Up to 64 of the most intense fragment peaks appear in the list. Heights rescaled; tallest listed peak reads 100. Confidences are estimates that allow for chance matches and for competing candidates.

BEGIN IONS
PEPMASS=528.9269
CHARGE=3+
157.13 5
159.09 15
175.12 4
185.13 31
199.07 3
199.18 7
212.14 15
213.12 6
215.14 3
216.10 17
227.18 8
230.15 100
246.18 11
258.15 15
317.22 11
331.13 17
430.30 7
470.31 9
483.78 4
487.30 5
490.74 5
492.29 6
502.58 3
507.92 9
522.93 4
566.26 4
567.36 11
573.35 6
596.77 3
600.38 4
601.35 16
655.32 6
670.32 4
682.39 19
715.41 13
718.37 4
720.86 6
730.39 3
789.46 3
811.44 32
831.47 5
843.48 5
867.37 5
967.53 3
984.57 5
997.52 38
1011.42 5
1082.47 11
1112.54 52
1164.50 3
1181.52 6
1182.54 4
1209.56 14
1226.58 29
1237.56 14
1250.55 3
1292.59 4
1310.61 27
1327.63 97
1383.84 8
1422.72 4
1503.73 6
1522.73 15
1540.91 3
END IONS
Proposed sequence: [+57.0215]-SLTNDWEDHLAVK
Estimated probability: 70%
Measured neutral mass: 1583.759 Da
Annotation:
ion	m/z
int LA-CO	157.13
Imm-W	159.09
int LA	185.13
int LT	215.14
int TN	216.10
a(2)	230.15
y(2)	246.18
b(2)	258.15
y(3)	317.22
int TND	331.13
y(4)	430.30
y(8)-NH3(2+)	490.74
precursor-H2O(3+)	522.93
y(5)	567.36
y(11)-H2O(2+)	655.32
y(6)	682.39
y(12)(2+)	720.86
y(7)	811.44
y(8)	997.52
y(9)	1112.54
y(10)-NH3	1209.56
y(10)	1226.58
b(10)-H2O	1250.55
y(11)-NH3	1310.61
y(11)	1327.63
y(12)-H2O	1422.72

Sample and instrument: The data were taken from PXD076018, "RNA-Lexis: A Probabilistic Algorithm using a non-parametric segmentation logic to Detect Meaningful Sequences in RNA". The sample material stems from Homo sapiens. Digestion enzyme: trypsin. Instrument | Orbitrap Exploris 480. Peaks come from MaxQuant's processed lists, in which most multiply charged fragments are given as 1+.